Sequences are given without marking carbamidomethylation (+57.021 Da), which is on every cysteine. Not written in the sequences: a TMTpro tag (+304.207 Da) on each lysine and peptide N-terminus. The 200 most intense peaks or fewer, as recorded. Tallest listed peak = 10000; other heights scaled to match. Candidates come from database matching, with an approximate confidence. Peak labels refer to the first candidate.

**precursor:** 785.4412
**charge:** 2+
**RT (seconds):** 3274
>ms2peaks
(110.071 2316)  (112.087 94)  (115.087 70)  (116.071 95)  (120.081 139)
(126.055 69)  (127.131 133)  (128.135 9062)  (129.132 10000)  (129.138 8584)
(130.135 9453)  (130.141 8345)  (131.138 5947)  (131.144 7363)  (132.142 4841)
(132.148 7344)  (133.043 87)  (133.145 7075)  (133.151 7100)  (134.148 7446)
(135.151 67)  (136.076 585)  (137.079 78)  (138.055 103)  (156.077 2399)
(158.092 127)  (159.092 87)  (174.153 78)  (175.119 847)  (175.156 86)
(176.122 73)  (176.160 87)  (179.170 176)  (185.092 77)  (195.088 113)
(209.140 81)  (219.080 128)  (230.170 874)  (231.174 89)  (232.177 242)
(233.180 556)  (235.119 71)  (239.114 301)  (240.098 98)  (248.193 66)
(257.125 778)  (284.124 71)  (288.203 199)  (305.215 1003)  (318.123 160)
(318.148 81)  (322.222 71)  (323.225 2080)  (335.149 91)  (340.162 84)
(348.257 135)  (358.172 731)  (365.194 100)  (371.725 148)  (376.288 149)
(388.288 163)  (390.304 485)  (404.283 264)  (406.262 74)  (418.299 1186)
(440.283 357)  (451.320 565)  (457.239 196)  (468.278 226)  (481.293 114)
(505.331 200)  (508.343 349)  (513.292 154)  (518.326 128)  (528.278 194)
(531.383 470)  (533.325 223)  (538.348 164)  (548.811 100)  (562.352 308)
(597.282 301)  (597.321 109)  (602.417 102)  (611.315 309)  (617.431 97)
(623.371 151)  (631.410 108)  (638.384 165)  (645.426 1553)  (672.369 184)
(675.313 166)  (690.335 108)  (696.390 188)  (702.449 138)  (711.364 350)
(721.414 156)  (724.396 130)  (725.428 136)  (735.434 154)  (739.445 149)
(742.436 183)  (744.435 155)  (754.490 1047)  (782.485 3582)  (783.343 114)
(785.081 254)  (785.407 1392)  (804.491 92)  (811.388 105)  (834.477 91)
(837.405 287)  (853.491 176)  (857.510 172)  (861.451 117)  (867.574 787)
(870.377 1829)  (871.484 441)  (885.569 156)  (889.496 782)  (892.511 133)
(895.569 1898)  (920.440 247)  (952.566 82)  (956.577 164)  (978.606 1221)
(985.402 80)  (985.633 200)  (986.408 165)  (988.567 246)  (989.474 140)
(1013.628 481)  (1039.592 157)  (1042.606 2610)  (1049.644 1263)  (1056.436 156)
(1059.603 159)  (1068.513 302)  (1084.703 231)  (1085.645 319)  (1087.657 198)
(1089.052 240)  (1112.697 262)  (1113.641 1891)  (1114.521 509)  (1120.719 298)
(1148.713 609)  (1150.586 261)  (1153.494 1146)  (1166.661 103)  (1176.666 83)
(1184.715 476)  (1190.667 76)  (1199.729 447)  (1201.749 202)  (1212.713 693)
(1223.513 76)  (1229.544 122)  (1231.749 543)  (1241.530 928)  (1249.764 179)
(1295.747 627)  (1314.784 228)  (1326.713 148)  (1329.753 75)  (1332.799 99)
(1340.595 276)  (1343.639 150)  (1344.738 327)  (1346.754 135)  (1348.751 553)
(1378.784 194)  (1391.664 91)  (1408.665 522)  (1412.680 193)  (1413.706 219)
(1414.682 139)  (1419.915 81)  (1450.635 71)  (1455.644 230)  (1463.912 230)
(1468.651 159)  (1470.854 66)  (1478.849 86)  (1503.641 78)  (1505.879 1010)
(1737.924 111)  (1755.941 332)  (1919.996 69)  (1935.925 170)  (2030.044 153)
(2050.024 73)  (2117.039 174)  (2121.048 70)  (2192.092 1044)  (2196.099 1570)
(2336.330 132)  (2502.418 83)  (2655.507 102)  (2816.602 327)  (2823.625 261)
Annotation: 110.071 immonium H, 127.131 tag reporter, 128.135 tag reporter, 129.132 tag reporter, 129.138 tag reporter, 130.135 tag reporter, 130.141 tag reporter, 131.138 tag reporter, 131.144 tag reporter, 132.142 tag reporter, 132.148 tag reporter, 133.145 tag reporter, 133.151 tag reporter, 134.148 tag reporter, 135.151 tag reporter, 156.077 y1, 239.114 y2-H2O, 257.125 y2, 305.215 tag ion, 318.148 M(ox)AV internal, 340.162 y3-H2O, 358.172 y3, 365.194 LNH internal, 390.304 a1, 418.299 b1, 457.239 y4, 513.292 b6-NH3^2+, 528.278 y5, 531.383 b2, 548.811 b7-NH3^2+, 611.315 y6-CH4SO, 617.431 a3, 645.426 b3, 675.313 y6, 724.396 y7-CH4SO, 754.490 a4, 782.485 b4, 867.574 a5, 895.569 b5, 978.606 b6-CH4SO, 1042.606 b6, 1049.644 b7-CH4SO, 1085.645 a7, 1113.641 b7, 1148.713 b8-CH4SO, 1184.715 a8, 1212.713 b8, 1249.764 b9-CH4SO, 1295.747 b9-H2O
Putative peptide: ILNHIM(ox)AVTTH (confidence 99%)
Mods: oxidation on M6
Formula: C63[13C]7H117N17[15N]2O19S
Share of listed intensity explained: 76%
Backbone bonds with an ion: 10 of 10
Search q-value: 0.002
Observed mass: 1568.868 Da
Cleavage: one end was not made by the enzyme
Stretches of unproven order: none

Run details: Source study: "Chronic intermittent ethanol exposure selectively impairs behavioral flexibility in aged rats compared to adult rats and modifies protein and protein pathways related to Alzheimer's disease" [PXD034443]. In terms of species, the sample is from Rattus norvegicus. Sample details: material: hippocampus; time: aged (70 weeks old at start); tmt mix: ethanol gavage and water gavage rats; fraction: 15. Cleavage enzyme: trypsin. The data come from Q Exactive HF.